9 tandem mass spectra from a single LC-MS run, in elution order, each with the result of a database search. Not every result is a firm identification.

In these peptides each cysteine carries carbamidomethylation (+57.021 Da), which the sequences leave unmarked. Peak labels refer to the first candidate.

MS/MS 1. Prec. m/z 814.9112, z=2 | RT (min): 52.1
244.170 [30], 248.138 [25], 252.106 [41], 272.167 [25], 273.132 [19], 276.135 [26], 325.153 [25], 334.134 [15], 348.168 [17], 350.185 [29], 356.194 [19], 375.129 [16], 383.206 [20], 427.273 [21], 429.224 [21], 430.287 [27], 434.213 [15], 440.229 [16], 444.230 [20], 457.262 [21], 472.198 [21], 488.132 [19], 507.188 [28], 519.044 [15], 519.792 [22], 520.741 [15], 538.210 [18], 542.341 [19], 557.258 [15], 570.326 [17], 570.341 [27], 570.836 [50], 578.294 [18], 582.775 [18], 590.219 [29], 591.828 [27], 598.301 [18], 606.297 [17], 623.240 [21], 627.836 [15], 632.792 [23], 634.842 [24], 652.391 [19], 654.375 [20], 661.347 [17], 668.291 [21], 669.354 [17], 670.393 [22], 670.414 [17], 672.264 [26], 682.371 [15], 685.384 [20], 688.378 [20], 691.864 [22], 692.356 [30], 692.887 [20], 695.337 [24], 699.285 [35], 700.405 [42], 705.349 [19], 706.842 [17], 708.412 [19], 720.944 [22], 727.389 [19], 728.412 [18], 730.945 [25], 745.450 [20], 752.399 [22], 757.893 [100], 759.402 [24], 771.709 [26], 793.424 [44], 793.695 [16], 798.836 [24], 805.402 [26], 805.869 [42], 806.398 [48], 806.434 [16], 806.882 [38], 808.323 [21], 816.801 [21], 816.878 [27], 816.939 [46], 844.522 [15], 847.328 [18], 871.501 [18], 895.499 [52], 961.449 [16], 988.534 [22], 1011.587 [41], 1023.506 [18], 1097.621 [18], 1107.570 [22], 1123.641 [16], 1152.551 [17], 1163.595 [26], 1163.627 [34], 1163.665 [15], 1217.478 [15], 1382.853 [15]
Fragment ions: 272.167 y2 +PR, 670.393 y5 +ELR, 1011.587 y8 +VEL, 570.326 y9(2+) +Q, 627.836 y10(2+) +D, 375.129 b3 +EMN, 652.391 y5-18, 895.499 y7-17
Peptide candidates:
- EMNDQVELELRPR (0.90)
Cleavages seen: 5 of 12; Residues whose order the peaks leave open: E1-N3, V6-L8, E9-R11, P12-R13

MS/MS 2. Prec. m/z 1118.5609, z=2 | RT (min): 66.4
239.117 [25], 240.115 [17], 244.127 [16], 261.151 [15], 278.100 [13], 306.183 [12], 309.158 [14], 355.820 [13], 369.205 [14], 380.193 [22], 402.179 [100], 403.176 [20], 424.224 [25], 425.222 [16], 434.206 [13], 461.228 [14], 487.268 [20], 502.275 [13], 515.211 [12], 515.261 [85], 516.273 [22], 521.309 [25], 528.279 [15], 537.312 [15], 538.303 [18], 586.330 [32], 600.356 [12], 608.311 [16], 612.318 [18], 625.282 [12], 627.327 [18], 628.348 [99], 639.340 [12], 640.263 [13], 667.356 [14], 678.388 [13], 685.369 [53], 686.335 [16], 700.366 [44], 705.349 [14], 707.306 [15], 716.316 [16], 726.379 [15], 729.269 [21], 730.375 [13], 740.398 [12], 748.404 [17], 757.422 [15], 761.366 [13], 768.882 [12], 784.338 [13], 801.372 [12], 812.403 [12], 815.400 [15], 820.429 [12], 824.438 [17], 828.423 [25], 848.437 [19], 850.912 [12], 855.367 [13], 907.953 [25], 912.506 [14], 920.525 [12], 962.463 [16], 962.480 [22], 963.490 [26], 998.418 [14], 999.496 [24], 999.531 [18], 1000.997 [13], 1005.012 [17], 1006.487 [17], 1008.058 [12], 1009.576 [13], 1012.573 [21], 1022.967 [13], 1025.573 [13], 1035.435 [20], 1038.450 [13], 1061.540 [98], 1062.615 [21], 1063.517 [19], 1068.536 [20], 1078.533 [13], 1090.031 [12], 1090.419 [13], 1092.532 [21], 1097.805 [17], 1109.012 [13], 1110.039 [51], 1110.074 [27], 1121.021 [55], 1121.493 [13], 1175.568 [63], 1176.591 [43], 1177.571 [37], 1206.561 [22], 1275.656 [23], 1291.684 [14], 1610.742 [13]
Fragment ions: 261.151 y2 +NK, 424.224 y3 +Y, 537.312 y4 +L, 700.366 y5 +Y, 828.423 y6 +Q, 1078.533 y8 +SY, 1175.568 y9 +P, 999.496 y16(2+), 239.117 b2 +TH, 402.179 b3 +Y, 515.261 b4 +I, 628.348 b5 +L, 685.369 b6 +G, 848.437 b7 +Y, 962.480 b8 +N, 1061.540 b9 +V, 768.882 b13(2+), 244.127 y2-17, 686.335 y11-17(2+), 667.356 b6-18, 487.268 a4, 600.356 a5, 1110.039 precursor-17(2+), 434.206 internal GYNV, 963.490 b8+i
Peptide candidates:
- THYILGYNVPSYQYLYNK (0.99)
Cleavages seen: 14 of 17; Residues whose order the peaks leave open: T1-H2, S11-Y12, N17-K18

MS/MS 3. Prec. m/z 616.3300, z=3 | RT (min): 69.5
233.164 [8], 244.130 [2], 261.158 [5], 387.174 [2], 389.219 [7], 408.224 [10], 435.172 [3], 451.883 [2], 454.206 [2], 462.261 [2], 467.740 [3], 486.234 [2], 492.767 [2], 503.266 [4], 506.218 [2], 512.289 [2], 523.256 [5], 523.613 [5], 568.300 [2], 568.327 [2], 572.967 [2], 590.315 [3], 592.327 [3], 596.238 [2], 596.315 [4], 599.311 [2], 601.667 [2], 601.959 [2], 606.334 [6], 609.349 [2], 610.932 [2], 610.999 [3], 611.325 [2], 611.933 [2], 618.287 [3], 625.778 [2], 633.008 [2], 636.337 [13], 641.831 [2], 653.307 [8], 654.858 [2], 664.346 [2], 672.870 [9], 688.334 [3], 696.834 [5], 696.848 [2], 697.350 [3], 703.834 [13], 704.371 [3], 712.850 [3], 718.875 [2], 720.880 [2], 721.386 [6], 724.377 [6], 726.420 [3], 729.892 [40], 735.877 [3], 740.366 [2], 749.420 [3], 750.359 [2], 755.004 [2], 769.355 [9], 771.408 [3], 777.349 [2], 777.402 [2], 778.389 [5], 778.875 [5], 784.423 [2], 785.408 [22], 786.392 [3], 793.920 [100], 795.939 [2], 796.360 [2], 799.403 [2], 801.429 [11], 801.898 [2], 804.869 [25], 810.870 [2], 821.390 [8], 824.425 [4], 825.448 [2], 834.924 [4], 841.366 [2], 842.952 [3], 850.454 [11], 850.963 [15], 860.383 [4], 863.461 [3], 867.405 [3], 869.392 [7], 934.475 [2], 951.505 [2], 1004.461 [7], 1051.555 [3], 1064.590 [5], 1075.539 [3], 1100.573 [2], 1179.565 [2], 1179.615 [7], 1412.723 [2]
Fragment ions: 408.224 y3 +FNK, 523.256 y4 +D, 636.337 y5 +L, 749.420 y6 +I, 863.461 y7 +N, 1075.539 y9 +PD, 672.870 y11(2+) +IR, 729.892 y12(2+) +N, 850.454 y14(2+) +IQ, 261.158 b2 +FI, 389.219 b3 +Q, 503.266 b4 +N, 492.767 b8(2+), 606.334 b10(2+) +NI, 793.920 b13(2+) +LDF, 244.130 y2-17, 506.218 y4-17, 664.346 y11-17(2+), 720.880 y12-18(2+), 721.386 y12-17(2+), 486.234 b4-17, 599.311 b5-17, 785.408 b13-17(2+), 233.164 a2, 850.963 y14(2+)+i
Peptide candidates:
- FIQNIRPDNILDFNK (0.99)
Cleavages seen: 11 of 14; Residues whose order the peaks leave open: I5-R6, P7-D8, N14-K15

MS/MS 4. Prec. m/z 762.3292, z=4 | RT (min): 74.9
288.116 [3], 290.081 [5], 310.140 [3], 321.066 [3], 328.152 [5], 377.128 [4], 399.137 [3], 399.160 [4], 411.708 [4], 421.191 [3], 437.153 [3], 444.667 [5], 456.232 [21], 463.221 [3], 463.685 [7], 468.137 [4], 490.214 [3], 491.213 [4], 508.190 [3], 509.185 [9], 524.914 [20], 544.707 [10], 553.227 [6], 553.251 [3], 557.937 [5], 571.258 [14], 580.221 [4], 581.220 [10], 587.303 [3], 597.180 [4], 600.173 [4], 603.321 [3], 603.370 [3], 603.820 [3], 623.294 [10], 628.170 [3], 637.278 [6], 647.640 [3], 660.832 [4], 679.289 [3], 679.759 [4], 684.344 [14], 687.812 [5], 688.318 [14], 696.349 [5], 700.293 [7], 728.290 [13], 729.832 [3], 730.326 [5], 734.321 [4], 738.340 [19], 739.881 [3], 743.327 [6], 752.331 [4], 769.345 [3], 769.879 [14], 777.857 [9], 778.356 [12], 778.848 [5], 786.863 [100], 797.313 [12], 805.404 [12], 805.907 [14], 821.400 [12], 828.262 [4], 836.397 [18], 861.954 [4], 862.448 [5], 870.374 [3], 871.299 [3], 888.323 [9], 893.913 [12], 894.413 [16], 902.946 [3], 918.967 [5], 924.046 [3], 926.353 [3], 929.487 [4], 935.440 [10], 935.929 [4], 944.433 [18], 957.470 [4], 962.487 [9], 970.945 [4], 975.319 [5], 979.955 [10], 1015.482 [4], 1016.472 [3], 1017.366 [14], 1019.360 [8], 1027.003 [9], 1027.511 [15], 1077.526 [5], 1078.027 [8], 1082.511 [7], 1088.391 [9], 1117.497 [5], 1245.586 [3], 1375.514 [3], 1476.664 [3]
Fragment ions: 456.232 y4, 571.258 y5 +D, 684.344 y6 +L, 821.400 y7 +H, 935.440 y8 +N, 1082.511 y9 +F, 1245.586 y10 +Y, 623.294 y10(2+), 687.812 y11(2+) +E, 738.340 y12(2+) +T, 786.863 y13(2+) +P, 524.914 y13(3+), 836.397 y14(2+) +V, 557.937 y14(3+), 893.913 y15(2+) +D, 944.433 y16(2+) +T, 979.955 y17(2+) +A, 1015.482 y18(2+) +A, 421.191 b3 +FLC, 581.220 b4 +C, 728.290 b5 +F, 888.323 b6 +C, 1017.366 b7 +E, 1088.391 b8 +A, 1375.514 b11 +ATD, 553.251 y5-18, 679.289 y11-17(2+), 729.832 y12-17(2+), 777.857 y13-18(2+), 778.356 y13-17(2+), 935.929 y16-17(2+), 970.945 y17-18(2+), 553.227 a4, 700.293 a5, 290.081 internal CE, 310.140 internal PTE-18, 328.152 internal PTE, 437.153 internal FCE, 468.137 internal CCF, 491.213 internal PTEY, 508.190 internal FCEA, 597.180 internal CFCE, 628.170 internal CCFC, 752.331 internal PTEYFN, 894.413 y15(2+)+i
Peptide candidates:
- FLCCFCEAATDVPTEYFNHLDHSGR (0.99)
Cleavages seen: 19 of 24; Residues whose order the peaks leave open: F1-C3, H22-R25

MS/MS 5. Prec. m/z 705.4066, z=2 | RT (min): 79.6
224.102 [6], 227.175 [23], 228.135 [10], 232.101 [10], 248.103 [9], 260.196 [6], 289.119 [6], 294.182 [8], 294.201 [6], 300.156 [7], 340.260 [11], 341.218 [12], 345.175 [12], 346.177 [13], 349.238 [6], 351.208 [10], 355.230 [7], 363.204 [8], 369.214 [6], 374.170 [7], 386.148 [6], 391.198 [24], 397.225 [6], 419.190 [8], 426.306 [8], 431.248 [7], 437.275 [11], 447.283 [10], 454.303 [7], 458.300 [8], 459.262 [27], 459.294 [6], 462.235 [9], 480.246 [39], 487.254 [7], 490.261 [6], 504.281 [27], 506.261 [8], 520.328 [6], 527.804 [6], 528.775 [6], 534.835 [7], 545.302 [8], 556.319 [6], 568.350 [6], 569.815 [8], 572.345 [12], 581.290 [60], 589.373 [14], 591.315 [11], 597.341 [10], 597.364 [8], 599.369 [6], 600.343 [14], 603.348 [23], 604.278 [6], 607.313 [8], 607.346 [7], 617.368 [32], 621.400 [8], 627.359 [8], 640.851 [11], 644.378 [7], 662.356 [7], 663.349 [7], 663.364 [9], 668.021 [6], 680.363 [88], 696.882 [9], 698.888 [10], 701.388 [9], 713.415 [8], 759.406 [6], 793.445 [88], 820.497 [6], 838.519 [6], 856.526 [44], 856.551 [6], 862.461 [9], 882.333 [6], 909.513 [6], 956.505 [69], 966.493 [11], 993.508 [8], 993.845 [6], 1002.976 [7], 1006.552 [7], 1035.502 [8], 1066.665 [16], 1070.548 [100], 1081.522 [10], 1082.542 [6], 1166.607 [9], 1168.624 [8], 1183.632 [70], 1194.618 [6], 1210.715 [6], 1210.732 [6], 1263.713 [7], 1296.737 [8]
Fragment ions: 294.182 y2 +FK, 351.208 y3 +G, 480.246 y4 +E, 581.290 y5 +T, 680.363 y6 +V, 793.445 y7 +L, 397.225 y7(2+), 956.505 y8 +Y, 1070.548 y9 +N, 1183.632 y10 +I, 1296.737 y11 +I, 227.175 b2 +LI, 340.260 b3 +I, 454.303 b4 +N, 617.368 b5 +Y, 1263.713 b11, 462.235 y4-18, 662.356 y6-18, 1166.607 y10-17, 437.275 b4-17, 600.343 b5-17, 713.415 b6-17, 426.306 a4, 589.373 a5, 696.882 precursor-17(2+), 228.135 internal IN, 341.218 internal IIN, 391.198 internal INY, 504.281 internal IINY
Peptide candidates:
- LIINYLVTEGFK (0.99)
Cleavages seen: 11 of 11; Residues whose order the peaks leave open: none

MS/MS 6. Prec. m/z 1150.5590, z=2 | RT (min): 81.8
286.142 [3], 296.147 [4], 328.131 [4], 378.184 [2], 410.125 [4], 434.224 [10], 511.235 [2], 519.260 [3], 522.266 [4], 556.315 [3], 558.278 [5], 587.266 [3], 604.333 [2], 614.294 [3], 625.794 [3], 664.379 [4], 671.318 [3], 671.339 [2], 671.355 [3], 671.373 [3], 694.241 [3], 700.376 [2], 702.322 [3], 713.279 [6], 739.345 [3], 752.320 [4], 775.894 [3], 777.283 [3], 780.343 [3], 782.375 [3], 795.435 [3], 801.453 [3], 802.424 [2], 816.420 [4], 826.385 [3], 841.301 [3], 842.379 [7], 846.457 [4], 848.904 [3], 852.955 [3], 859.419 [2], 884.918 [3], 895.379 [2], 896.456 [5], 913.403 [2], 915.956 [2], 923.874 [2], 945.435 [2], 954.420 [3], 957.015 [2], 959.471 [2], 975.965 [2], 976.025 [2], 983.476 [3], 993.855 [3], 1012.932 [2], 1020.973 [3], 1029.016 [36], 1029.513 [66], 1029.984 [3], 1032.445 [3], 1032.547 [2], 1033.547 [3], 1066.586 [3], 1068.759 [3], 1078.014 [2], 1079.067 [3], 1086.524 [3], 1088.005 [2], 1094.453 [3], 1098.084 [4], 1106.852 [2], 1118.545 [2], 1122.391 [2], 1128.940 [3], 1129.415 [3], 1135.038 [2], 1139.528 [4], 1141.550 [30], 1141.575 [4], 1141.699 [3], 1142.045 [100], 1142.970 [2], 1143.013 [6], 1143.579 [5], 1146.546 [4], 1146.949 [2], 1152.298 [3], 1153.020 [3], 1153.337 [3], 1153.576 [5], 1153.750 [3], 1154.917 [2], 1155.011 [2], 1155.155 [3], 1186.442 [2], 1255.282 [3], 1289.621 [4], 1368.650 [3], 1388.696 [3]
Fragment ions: 434.224 y4, 604.333 y6 +AV, 846.457 y8 +IE, 1032.547 y9 +W, 1388.696 y12 +ARE, 915.956 y16(2+), 1029.016 y18(2+) +PE, 1086.524 y19(2+) +D, 713.279 b6, 1139.528 b10, 848.904 b14(2+), 1143.579 y10-18, 1078.014 y19-17(2+), 895.379 b8-17, 625.794 b11-18(2+), 975.965 b17-17(2+), 1141.550 precursor-18(2+), 1142.045 precursor-17(2+), 1029.513 y18(2+)+i
Peptide candidates:
- QDPEQDKAAREWIEAVTGEK (0.98)
Cleavages seen: 10 of 19; Residues whose order the peaks leave open: P3-E4, Q5-D6, K7-A8, A9-R10, I13-E14, A15-V16, T17-K20

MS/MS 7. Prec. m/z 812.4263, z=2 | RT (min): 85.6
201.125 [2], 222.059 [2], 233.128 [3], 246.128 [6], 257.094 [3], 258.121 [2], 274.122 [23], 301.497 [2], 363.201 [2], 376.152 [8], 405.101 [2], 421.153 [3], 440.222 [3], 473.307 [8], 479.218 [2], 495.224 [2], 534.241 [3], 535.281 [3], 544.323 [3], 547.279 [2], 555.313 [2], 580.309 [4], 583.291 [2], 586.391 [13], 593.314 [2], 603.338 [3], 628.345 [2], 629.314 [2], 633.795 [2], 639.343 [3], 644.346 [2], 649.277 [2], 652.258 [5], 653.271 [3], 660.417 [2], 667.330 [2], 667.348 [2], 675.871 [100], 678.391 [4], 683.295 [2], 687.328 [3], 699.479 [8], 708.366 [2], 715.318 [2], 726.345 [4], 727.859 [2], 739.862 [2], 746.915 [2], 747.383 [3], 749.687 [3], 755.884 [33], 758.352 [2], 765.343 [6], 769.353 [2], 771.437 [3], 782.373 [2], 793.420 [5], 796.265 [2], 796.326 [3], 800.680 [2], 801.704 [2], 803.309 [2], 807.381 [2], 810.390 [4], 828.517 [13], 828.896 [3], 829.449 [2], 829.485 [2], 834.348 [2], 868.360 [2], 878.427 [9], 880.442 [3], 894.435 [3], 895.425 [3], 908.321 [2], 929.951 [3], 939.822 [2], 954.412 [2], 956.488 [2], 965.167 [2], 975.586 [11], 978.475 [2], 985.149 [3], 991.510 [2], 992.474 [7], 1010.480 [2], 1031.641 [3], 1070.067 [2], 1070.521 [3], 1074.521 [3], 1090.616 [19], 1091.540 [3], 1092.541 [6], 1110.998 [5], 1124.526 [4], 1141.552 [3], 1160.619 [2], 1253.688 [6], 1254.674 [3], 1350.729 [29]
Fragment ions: 473.307 y4, 586.391 y5 +I, 699.479 y6 +L, 828.517 y7 +E, 975.586 y8 +F, 1090.616 y9 +D, 1253.688 y10 +Y, 1350.729 y11 +P, 675.871 y11(2+), 755.884 y12(2+) +C, 274.122 b2 +IC, 534.241 b4 +PY, 796.326 b6 +DF, 667.348 y11-17(2+), 246.128 a2, 376.152 internal PYD, 421.153 internal CPY, 652.258 internal PYDFE, 765.343 internal PYDFEL
Peptide candidates:
- ICPYDFELINVIK (0.99)
Cleavages seen: 9 of 12; Residues whose order the peaks leave open: N10-K13

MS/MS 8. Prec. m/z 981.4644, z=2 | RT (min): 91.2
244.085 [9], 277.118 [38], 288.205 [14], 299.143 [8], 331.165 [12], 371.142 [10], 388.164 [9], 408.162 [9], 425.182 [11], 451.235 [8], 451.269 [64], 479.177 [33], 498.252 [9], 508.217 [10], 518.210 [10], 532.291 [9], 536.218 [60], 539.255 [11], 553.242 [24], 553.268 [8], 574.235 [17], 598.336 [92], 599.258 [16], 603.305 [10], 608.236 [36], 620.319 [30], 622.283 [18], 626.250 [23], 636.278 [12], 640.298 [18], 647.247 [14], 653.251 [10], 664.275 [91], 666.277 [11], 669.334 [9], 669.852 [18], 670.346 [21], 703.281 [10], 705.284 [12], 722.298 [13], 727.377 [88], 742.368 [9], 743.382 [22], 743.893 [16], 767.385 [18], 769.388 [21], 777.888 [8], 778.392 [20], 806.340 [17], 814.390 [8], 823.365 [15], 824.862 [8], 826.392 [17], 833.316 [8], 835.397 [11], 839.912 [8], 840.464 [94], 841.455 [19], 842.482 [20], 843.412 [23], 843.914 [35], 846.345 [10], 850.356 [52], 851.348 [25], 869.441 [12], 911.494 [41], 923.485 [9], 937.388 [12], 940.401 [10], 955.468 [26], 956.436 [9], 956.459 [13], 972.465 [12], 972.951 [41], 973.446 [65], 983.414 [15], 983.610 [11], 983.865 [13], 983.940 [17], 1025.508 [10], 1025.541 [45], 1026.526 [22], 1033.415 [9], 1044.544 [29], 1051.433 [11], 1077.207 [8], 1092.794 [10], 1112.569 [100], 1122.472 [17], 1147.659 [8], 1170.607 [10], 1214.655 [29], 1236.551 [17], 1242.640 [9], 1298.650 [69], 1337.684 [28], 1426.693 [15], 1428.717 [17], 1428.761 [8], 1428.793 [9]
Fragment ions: 1112.569 y9, 1298.650 y10 +W, 777.888 y12(2+) +QQ, 843.412 y13(2+) +M, 277.118 b2 +FE, 408.162 b3 +M, 536.218 b4 +Q, 664.275 b5 +Q, 850.356 b6 +W, 518.210 b4-18, 647.247 b5-17, 636.278 a5, 972.465 precursor-18(2+), 972.951 precursor-17(2+), 388.164 internal MQQ, 553.268 internal LEFY, 843.914 y13(2+)+i, 973.446 precursor-17(2+)+i
Peptide candidates:
- FEMQQWTNALEFYVR (0.90)
Cleavages seen: 5 of 14; Residues whose order the peaks leave open: F1-E2, T7-R15

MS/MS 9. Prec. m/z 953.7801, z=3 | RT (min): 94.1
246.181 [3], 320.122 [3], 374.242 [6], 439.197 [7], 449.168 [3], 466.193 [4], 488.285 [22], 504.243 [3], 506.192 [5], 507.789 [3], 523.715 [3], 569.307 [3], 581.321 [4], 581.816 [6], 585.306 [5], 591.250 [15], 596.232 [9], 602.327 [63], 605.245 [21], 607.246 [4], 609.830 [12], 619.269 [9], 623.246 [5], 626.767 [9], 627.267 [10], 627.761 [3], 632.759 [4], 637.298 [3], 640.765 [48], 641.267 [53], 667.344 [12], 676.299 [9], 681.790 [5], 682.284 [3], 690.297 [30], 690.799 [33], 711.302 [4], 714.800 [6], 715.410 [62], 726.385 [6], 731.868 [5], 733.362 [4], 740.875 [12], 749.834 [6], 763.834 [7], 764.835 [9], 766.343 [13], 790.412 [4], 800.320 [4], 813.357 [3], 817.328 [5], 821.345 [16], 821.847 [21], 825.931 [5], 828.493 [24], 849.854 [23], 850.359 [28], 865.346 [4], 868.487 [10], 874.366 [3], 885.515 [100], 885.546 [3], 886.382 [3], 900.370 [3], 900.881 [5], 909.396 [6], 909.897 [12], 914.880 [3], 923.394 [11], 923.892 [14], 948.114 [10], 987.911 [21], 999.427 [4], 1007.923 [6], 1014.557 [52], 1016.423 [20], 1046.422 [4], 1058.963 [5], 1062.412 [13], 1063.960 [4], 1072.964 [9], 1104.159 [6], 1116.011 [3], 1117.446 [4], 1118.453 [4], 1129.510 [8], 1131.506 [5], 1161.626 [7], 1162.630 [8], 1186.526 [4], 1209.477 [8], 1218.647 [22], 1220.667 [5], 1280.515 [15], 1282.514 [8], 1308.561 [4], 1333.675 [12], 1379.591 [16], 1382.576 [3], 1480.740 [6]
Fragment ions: 246.181 y2 +VK, 374.242 y3 +Q, 488.285 y4 +N, 602.327 y5 +N, 790.412 y14(2+), 825.931 y15(2+) +A, 623.246 b5, 817.328 b7 +GH, 466.193 b8(2+) +N, 1062.412 b9 +M, 1209.477 b10 +F, 605.245 b10(2+), 1280.515 b11 +A, 640.765 b11(2+), 1129.510 b20(2+), 1186.526 b21(2+) +N, 585.306 y5-17, 596.232 b10-18(2+), 948.114 precursor-17(3+), 320.122 internal FDG, 449.168 internal DGFE, 641.267 b11(2+)+i
Peptide candidates:
- YGLCEGHNMFAIFDGFEGLVNNQVK (0.80)
- YGLCEGHNMFAIFDGFEGVLNNQVK (0.10)

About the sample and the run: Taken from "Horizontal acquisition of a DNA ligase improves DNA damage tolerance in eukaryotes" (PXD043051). The sample analysed here came from Adineta vaga. The sample: material: whole animal soluble protein extract. Peptides were generated by digestion with trypsin. Acquired on timsTOF Pro.